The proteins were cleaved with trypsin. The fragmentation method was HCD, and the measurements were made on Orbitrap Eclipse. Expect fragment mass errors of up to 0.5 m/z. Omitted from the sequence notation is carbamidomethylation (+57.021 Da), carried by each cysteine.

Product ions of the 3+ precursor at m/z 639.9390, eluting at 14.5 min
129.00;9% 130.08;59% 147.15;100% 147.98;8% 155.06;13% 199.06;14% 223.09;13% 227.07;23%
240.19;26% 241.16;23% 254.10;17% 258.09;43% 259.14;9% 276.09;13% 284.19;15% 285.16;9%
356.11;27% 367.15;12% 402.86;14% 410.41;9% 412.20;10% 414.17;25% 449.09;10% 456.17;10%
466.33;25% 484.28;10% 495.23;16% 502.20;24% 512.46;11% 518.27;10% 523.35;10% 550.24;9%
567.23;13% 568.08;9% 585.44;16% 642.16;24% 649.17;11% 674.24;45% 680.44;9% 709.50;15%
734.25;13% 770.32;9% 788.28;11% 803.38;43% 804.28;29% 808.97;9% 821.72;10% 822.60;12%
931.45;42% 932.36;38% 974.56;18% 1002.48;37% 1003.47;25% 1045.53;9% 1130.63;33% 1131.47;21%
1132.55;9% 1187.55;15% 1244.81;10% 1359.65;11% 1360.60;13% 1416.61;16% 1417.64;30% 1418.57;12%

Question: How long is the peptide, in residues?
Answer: The peptide is 17 residues long.

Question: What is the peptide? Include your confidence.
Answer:
1. RPCPYEQAQGGDGPEEQ (prob. 0.99)

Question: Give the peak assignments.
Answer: y1 at 147.15, b2 at 254.10, y2-18 at 258.09, y2 at 276.09, b3 at 414.17, b7(2+) at 466.33, y4-18 at 484.28, y4 at 502.20, b10-18(2+) at 585.44, y6 at 674.24, b12(2+) at 680.44, y8-18 at 770.32, y8 at 788.28, b6 at 803.38, b15(2+) at 821.72, b7 at 931.45, b8 at 1002.48, b8+i at 1003.47, b9 at 1130.63, b9+i at 1131.47, b10 at 1187.55, b12 at 1359.65, b13 at 1416.61

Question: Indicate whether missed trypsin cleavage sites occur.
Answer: Zero missed sites.

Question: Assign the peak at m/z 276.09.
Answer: Ion: y2. m/z: 276.09. Corresponds to the last 2 residues (EQ), charge 1+.

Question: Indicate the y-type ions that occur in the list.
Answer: y1, y2, y4, y6 and y8.

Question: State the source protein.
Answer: Protein unc-93 homolog B1 (UNC93B1, Q9H1C4), residues 581 to 597.